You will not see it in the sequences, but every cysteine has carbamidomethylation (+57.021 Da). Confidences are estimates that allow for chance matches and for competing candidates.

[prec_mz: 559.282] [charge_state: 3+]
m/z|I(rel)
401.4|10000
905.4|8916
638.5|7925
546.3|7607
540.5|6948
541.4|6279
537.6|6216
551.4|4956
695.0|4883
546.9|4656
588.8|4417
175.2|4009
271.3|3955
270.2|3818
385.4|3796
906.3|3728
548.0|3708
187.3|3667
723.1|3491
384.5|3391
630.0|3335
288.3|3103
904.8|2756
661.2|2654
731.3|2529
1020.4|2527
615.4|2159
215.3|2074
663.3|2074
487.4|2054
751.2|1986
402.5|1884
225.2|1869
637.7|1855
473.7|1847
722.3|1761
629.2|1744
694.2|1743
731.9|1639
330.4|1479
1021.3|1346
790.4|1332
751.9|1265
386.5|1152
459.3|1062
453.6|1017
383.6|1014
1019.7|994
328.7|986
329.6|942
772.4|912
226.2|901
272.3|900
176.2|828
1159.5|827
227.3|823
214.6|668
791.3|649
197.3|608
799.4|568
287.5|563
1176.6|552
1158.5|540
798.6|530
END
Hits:
1) TLDEGM(+15.99)AGDNVGVLLR, probability 0.99
Modifications: oxidation on M6
Elemental formula: C69H118N20O26S
Calculated mass: 1674.8247 Da
Explained intensity: 40%
Bonds covered: 10 of 15
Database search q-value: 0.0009
Source protein: Elongation factor Tu (tuf, B1XI63)
Protein positions: 275-290
Stretches of unproven order: T1-L2, G5-M6, A7-D9, V11-G12
Annotated peaks:
  175.2 y1
  288.3 y2
  401.4 y3
  328.7 y6++
  731.3 y14++
  215.3 b2
  330.4 b3
  459.3 b4
  663.3 b6
  453.6 b9++
  1020.4 b10
  1176.6 b12
  588.8 b12++
  695.0 b14++
  751.2 b15++
  270.2 y2-H2O
  197.3 b2-H2O
  551.4 b11-H2O++
  1158.5 b12-H2O
  187.3 a2
  638.5 b13++ or y6-H2O
  402.5 y3 iso1
  1021.3 b10 iso1

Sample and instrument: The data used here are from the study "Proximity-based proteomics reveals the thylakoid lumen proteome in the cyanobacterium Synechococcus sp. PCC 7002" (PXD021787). Species in the dataset: Synechococcus sp. and Picosynechococcus sp. PCC 7002. Sample details: strain: PCC 7002; material: cells; medium: A+ medium, 37 °C, continuous light; treatment: biotin-phenol 2.5 mM 30 min then H2O2 10 mM 1 min (APEX2 labelling); extract: streptavidin enrichment of biotinylated proteins, on-bead trypsin digest. Enzyme used for proteolysis: trypsin. Instrument used: Q Exactive HF-X. Fragment tolerance: 0.5 m/z.